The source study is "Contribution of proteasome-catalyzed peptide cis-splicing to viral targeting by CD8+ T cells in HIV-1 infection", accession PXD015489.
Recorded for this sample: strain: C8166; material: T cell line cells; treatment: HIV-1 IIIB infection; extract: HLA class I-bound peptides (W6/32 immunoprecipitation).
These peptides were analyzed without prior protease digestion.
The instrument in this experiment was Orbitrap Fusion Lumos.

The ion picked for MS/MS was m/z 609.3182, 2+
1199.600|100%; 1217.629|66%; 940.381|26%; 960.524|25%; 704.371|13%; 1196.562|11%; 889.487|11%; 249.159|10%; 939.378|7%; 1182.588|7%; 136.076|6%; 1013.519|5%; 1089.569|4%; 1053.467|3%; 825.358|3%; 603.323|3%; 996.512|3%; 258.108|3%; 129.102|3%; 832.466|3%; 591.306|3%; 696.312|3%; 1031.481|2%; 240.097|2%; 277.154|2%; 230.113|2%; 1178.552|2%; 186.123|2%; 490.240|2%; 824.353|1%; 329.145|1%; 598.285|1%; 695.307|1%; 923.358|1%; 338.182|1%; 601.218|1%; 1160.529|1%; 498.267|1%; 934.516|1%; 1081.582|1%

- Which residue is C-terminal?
  W, that is, tryptophan.

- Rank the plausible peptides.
  QEAGKTIREW (secure, 99%)

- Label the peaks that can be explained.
  230.113 a2
240.097 b2-H2O
258.108 b2
329.145 b3
490.240 y3
498.267 b9-H2O++
598.285 b6-NH3
603.323 y4
704.371 y5
832.466 y6
889.487 y7
960.524 y8
996.512 b9-NH3
1089.569 y9
1217.629 p